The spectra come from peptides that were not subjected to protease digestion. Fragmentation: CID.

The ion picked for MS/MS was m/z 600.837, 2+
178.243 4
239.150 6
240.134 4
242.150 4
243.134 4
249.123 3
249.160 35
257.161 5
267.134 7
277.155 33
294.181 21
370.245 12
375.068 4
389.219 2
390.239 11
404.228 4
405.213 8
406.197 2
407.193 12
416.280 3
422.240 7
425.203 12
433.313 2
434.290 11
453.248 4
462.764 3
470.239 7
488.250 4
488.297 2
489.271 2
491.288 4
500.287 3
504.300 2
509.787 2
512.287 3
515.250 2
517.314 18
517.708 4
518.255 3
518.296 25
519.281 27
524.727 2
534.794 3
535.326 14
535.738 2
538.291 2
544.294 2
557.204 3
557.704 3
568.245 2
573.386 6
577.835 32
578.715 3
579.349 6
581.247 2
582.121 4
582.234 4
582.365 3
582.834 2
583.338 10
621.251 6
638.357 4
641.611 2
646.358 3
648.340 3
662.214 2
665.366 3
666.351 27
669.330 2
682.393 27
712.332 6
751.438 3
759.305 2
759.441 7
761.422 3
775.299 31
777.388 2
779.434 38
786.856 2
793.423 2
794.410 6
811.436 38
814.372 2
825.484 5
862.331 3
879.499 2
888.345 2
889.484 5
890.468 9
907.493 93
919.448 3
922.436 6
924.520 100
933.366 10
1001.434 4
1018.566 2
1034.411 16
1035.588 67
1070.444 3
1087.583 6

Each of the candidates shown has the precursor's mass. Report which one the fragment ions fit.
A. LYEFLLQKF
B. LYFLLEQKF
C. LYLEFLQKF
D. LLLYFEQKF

Best fit: C
b and y ions with a match: 14 for A, 11 for B, 17 for C and 8 for D.

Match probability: 0.99
Fragment ions:
int(LQ): 242.150
int(LE): 243.134
a2: 249.160
int(QK): 257.161
b2: 277.155
y2: 294.181
int(LQK): 370.245
int(FLQ): 389.219
b3: 390.239
y3-H2O: 404.228
y3-NH3: 405.213
int(YLE): 406.197
y3: 422.240
y7(2+): 462.764
a4: 491.288
b8-NH3(2+): 509.787
y4-H2O: 517.314
b8(2+): 518.296
b4: 519.281
y4: 535.326
y8(2+): 544.294
a5: 638.357
b5-H2O: 648.340
y5-NH3: 665.366
b5: 666.351
y5: 682.393
a6: 751.438
b6-H2O: 761.422
b6: 779.434
y6-H2O: 793.423
y6-NH3: 794.410
y6: 811.436
a7: 879.499
b7-H2O: 889.484
b7-NH3: 890.468
b7: 907.493
y7: 924.520
b8-NH3: 1018.566
b8: 1035.588
y8: 1087.583